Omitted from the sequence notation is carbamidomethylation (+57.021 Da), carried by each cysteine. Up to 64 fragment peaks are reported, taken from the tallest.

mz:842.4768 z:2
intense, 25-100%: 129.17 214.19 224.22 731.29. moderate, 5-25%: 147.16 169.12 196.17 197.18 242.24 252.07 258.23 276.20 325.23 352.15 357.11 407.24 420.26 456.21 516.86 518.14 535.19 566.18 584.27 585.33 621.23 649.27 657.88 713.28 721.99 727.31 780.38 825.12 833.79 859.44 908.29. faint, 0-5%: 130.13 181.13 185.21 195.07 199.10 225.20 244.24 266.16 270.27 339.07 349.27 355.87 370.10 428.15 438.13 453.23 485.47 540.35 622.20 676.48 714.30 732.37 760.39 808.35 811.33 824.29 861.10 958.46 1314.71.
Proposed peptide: QLKPTASVKPVQMEK (0.99)
PTMs: none; Chemical formula: C74H130N20O22S; Theoretical neutral mass: 1682.9389 Da; Explained intensity: 59%; Bond coverage: 9 of 14; Observed mass: 1682.939 Da
Annotation: y1-H2O = 129.17, y1 = 147.16, a2 = 214.19, b2-H2O = 224.22, b2 = 242.24, y2-H2O = 258.23, y2 = 276.20, b3-H2O = 352.15, b3 = 370.10, y3 = 407.24, y4-NH3 = 518.14, y4 = 535.19, a5 = 540.35, y12^2 = 657.88, y13^2 = 721.99, y6 = 731.29, y6 13C = 732.37, b8-NH3 = 808.35, precursor-H2O^2 = 833.79, y7 = 859.44, y8 = 958.46, y12 = 1314.71

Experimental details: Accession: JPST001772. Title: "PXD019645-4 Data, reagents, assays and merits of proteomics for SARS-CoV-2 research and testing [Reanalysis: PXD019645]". Enzyme used for proteolysis: trypsin. Spectra were acquired on Orbitrap Fusion Lumos. MS2 resolution: low (0.5 m/z tolerance).